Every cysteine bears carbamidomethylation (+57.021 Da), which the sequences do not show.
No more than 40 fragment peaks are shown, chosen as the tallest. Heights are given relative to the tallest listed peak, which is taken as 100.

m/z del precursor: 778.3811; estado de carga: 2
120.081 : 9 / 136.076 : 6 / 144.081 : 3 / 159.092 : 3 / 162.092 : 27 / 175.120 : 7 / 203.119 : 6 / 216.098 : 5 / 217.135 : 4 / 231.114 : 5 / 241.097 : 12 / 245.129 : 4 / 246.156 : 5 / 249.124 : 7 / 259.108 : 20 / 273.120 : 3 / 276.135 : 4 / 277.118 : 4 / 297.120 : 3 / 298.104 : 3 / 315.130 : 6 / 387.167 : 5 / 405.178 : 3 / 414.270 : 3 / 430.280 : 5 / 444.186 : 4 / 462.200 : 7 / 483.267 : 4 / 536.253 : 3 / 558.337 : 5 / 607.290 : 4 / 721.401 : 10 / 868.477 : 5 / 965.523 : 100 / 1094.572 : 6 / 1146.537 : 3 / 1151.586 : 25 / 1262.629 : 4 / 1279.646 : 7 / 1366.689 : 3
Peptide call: (+42.01)-FSQGEPFYQAIAR (confidence 85%)
Modifications: acetylation on the N-terminus; Monoisotopic mass: 1554.7467 Da; Explained intensity: 88%; Backbone bonds with an ion: 11 of 12; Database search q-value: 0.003; Source protein: Sterol 24-C-methyltransferase ERG6A (FG02783.1, I1RGC4); Organism: Gibberella zeae; Observed mass: 1554.748 Da
Peak labels:
120.081 : 9 F immonium / 136.076 : 6 Y immonium / 144.081 : 3 ? / 159.092 : 3 ? / 162.092 : 27 a1 / 175.120 : 7 y1 / 203.119 : 6 ? / 216.098 : 5 SQ internal / 217.135 : 4 PF-CO internal / 231.114 : 5 ? / 241.097 : 12 ? / 245.129 : 4 PF internal / 246.156 : 5 y2 / 249.124 : 7 a2 / 259.108 : 20 b2-H2O / 273.120 : 3 SQG internal / 276.135 : 4 ? / 277.118 : 4 b2 / 297.120 : 3 QGE-H2O internal / 298.104 : 3 ? / 315.130 : 6 QGE internal / 387.167 : 5 b3-H2O / 405.178 : 3 b3 / 414.270 : 3 ? / 430.280 : 5 y4 / 444.186 : 4 b4-H2O / 462.200 : 7 b4 / 483.267 : 4 y8++ / 536.253 : 3 PFYQ internal / 558.337 : 5 y5 / 607.290 : 4 PFYQA internal / 721.401 : 10 y6 / 868.477 : 5 y7 / 965.523 : 100 y8 / 1094.572 : 6 y9 / 1146.537 : 3 ? / 1151.586 : 25 y10 / 1262.629 : 4 y11-NH3 / 1279.646 : 7 y11 / 1366.689 : 3 y12

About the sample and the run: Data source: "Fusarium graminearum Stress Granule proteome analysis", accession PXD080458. This one is from Fusarium graminearum. Sample details: extract: stress granule-enriched fraction. The enzyme used for digestion was trypsin. Data acquired on Q Exactive.